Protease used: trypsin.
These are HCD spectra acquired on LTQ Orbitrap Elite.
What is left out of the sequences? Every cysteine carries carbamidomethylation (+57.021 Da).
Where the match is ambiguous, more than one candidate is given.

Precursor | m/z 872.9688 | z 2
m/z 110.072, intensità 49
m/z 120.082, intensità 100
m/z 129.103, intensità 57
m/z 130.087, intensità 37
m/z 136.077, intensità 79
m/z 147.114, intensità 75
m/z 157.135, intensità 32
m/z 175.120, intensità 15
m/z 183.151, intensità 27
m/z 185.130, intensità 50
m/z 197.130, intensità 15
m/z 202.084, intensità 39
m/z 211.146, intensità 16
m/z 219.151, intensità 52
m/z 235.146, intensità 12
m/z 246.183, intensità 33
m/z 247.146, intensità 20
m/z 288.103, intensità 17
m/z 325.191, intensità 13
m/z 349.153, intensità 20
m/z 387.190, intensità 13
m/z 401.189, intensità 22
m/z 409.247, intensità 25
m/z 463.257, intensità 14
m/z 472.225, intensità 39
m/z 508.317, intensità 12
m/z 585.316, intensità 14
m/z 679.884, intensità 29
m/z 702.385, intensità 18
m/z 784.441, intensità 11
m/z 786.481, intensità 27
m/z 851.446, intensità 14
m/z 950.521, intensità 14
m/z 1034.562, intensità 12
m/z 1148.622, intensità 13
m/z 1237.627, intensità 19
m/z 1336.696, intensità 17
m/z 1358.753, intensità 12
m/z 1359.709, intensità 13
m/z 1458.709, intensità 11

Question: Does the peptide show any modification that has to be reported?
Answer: The answer is no.

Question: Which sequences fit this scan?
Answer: LASDPINHLFEVYVK
ID confidence: 0.99
Also possible: none close

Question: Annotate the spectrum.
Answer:
  147.114 y1
  246.183 y2
  409.247 y3
  508.317 y4
  1148.622 y9
  1358.753 y11
  679.884 y11++
  185.130 b2
  387.190 b4
  1237.627 b11
  1336.696 b12
  129.103 y1-H2O
  130.087 y1-NH3
  157.135 a2
  183.151 internal-PI-CO
  211.146 internal-PI
  325.191 internal-PIN
  110.072 H immonium
  120.082 F immonium
  136.077 Y immonium

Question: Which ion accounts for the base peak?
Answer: What appears at m/z 120.082 is F immonium, namely the immonium ion of phenylalanine.

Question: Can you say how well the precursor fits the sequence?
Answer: The deviation from the calculated m/z of 872.9671 is +2.0 ppm.

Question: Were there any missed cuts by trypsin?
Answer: No missed sites.

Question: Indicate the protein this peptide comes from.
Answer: arginine--tRNA ligase (CAALFM_C101530CA, A0A1D8PCI5), residues 211 to 225.